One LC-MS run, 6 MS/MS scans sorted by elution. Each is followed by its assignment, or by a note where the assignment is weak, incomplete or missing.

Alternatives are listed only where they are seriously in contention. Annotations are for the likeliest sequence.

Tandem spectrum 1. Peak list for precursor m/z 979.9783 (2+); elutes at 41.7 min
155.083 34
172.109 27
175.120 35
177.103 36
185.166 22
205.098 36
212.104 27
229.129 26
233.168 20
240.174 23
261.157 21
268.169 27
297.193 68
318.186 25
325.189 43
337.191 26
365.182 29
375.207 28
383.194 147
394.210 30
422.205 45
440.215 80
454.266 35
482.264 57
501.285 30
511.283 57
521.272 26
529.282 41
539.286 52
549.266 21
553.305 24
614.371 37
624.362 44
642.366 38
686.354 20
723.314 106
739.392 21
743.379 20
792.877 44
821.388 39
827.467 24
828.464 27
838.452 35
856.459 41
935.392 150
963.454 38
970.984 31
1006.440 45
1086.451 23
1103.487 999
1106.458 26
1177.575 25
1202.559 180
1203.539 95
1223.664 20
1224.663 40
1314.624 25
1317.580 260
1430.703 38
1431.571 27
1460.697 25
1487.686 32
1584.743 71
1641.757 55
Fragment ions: no ion series assigned
Peptide candidates: unidentified
Observed mass: 1957.942 Da

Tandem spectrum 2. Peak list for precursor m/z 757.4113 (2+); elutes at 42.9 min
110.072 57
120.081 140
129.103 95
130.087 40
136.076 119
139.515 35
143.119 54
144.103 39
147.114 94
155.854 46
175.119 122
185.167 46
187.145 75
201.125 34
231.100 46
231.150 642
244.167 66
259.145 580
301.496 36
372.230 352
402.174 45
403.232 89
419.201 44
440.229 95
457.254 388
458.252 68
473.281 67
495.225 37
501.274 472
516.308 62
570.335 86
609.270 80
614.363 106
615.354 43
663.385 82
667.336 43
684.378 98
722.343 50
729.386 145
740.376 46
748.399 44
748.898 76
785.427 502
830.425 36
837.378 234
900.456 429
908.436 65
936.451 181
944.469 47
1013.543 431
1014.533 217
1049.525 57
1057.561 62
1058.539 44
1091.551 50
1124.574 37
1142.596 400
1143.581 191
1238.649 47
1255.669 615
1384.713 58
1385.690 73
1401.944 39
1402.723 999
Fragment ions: no ion series assigned
Peptide candidates: unidentified
Observed mass: 1512.808 Da

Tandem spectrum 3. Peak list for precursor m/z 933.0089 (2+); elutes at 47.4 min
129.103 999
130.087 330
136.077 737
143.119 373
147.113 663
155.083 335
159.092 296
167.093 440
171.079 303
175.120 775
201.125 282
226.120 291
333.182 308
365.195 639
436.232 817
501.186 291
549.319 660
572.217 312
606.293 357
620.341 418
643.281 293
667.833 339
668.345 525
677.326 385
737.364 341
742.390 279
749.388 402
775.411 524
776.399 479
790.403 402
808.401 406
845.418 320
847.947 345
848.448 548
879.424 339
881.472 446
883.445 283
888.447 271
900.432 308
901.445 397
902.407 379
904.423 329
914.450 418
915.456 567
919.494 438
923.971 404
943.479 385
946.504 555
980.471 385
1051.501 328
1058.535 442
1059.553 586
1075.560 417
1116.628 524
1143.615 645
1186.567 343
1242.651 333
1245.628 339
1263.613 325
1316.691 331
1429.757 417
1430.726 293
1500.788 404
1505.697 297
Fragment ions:
129.103,y1-H2O
130.087,y1-NH3
143.119,a2
147.113,y1
333.182,y3
365.195,b3
436.232,b4
549.319,b5
606.293,y5
620.341,b6
677.326,y6
742.390,y15-NH3^2+
749.388,b7
790.403,y7
847.947,y16^2+
848.448,y16^2+ isotope
919.494,b9
946.504,y9
1116.628,y11
1245.628,y12
1316.691,y13
1429.757,y14
1500.788,y15
Peptide candidates:
  VAH[Carbamidomethyl]ALAEGLGVIAC[Carbamidomethyl]IGEK (more likely than not)
  [Carbamidomethyl]-VAHALAEGLGVIAC[Carbamidomethyl]IGEK (less likely)
Source protein: Triosephosphate isomerase (TPI1, P60174)
Observed mass: 1864.003 Da

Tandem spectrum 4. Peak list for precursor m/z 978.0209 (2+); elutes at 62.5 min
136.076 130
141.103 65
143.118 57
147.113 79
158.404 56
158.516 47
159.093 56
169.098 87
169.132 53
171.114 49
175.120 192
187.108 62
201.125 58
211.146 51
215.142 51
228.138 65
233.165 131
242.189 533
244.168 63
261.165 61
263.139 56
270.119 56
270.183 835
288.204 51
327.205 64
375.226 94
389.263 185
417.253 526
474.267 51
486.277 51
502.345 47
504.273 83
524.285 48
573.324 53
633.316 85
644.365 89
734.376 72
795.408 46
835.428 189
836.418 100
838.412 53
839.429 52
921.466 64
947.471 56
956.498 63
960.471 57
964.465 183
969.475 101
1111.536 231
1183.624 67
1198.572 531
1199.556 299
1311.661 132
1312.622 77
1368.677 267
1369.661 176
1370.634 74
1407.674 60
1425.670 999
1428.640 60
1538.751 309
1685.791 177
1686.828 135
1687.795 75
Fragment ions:
143.118,internal IG-CO
171.114,internal IG
175.120,y1
201.125,internal LS
228.138,internal IGG
242.189,a2
270.183,b2
288.204,y2
389.263,a3
417.253,b3
486.277,y4-H2O
504.273,y4
633.316,y5
734.376,y6
835.428,y7
964.465,y8
1111.536,y9
1198.572,y10
1311.661,y11
1368.677,y12
1407.674,y13-H2O
1425.670,y13
1538.751,y14
Peptide candidates:
  K[Formyl]LFIGGLSFETTEESLR (highly likely)
Precursor mass error: +11.5 ppm
Matched intensity: 64%
Source protein: Heterogeneous nuclear ribonucleoproteins A2/B1 (HNRNPA2B1, P22626)
Observed mass: 1954.027 Da

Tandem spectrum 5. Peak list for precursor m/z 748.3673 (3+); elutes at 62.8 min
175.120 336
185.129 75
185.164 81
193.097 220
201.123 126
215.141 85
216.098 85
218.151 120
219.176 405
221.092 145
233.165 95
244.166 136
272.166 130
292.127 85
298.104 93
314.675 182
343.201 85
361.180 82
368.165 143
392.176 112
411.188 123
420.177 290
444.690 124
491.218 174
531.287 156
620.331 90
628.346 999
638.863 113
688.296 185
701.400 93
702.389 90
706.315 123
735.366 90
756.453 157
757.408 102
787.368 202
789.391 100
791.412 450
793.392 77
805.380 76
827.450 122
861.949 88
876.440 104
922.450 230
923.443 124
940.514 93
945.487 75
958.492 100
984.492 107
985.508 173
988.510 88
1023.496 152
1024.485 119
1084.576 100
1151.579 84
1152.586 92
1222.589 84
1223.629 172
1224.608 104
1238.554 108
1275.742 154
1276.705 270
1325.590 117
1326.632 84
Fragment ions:
175.120,y1
185.129,internal IA
201.123,internal TV
216.098,internal NT
314.675,y6^2+
361.180,y3
392.176,a3
420.177,b3
491.218,b4
531.287,y5
628.346,y6
688.296,b6-H2O
706.315,b6
787.368,b7-H2O
791.412,y7
805.380,b7
922.450,y8
1023.496,y9
Peptide candidates:
  [Formyl]-DLYANTVLSGGTTMYPGIADR (highly likely)
Precursor mass error: +10.0 ppm
Matched intensity: 42%
Observed mass: 2242.080 Da

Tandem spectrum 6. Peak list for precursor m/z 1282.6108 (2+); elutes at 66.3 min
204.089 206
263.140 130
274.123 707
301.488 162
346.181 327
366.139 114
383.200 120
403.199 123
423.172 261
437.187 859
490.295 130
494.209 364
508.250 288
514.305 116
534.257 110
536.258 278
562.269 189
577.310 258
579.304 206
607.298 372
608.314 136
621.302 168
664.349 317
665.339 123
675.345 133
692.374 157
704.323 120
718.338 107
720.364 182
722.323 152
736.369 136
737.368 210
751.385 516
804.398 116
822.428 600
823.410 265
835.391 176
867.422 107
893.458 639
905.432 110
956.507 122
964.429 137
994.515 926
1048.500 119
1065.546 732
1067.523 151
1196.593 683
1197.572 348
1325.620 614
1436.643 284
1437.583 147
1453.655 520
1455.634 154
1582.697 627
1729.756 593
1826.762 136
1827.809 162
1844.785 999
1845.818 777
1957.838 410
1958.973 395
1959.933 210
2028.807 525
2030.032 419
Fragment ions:
263.140,internal YV
274.123,b2
423.172,internal C[Carbamidomethyl]YV
437.187,b3
490.295,y4
494.209,internal C[Carbamidomethyl]YVA
536.258,b4
577.310,y5
607.298,b5
664.349,y6
718.338,y14-H2O^2+
720.364,b6
751.385,y7
804.398,y8-H2O
822.428,y8
835.391,b7
893.458,y9
994.515,y10
1048.500,y11-NH3
1065.546,y11
1196.593,y12
1325.620,y13
1436.643,y14-NH3
1453.655,y14
1582.697,y15
1827.809,y17-NH3
Peptide candidates:
  LC[Carbamidomethyl]YVALDFEQEMATAASSSSLE[Methyl]K (more likely than not)
  LC[Carbamidomethyl]YVALDFEQEMATAASSSSLEK[Methyl] (less likely)
Observed mass: 2563.207 Da

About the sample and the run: The sample originates from Homo sapiens. FFPE sections deparaffinized (xylene, ethanol series), lysed/reduced/alkylated at 99°C, trypsin digested, C18 desalted; EASY-nLC 1200 C18 75 min gradient on Q Exactive HF-X, DDA, HCD. Digestion: trypsin. MS/MS fragmentation: HCD.